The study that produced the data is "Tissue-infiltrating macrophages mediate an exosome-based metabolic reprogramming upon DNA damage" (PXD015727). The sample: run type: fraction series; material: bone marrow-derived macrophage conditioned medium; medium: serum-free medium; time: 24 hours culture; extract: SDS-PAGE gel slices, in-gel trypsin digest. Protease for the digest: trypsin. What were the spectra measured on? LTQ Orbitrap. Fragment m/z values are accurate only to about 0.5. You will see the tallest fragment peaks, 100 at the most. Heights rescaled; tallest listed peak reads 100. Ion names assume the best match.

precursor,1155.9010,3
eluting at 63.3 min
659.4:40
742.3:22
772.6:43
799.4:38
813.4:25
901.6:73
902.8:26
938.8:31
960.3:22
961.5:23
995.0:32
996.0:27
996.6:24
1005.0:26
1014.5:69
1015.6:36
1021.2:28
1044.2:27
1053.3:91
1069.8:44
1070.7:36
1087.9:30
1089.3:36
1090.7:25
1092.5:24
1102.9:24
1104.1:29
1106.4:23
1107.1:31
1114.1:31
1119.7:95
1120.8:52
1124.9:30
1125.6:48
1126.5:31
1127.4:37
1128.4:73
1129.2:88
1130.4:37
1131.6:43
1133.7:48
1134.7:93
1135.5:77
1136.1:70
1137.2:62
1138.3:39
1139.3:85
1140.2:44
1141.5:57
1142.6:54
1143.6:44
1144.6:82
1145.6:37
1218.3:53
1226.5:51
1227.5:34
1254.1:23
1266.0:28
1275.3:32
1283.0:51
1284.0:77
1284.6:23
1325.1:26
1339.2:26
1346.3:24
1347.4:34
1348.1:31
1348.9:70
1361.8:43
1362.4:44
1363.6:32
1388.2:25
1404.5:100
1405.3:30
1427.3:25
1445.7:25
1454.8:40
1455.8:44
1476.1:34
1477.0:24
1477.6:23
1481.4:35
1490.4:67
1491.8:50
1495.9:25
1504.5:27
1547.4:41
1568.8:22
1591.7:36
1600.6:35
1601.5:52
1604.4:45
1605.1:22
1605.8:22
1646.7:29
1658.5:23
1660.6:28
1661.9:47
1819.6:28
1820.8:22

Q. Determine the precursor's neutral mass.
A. Result 3464.681 Da; calc: (m/z − 1.00728) × 3.

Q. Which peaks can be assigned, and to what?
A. y6 659.4 | y7 772.6 | y8 901.6 | y9 1014.5 | y10 1127.4 | y12 1361.8 | y19^2 1124.9 | y21^2 1254.1 | y27^2 1600.6 | b6 742.3 | b7 813.4 | b8 960.3 | b9 1089.3 | b10 1218.3 | b11 1404.5 | b13 1646.7 | b15^2 938.8 | b17^2 1053.3 | b20^2 1226.5 | b21^2 1283.0 | b22^2 1347.4 | b24^2 1454.8 | b25^2 1490.4 | b26^2 1547.4 | b28^2 1660.6 | y9-18 996.6 | b24-18^2 1445.7 | y9 M+1 1015.6

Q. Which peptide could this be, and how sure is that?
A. HEEM(+15.99)AQAFEEWNKTELDSFLIEITANILK, high

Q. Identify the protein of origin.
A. 6-phosphogluconate dehydrogenase, decarboxylating (Pgd, Q9DCD0), residues 213 to 241.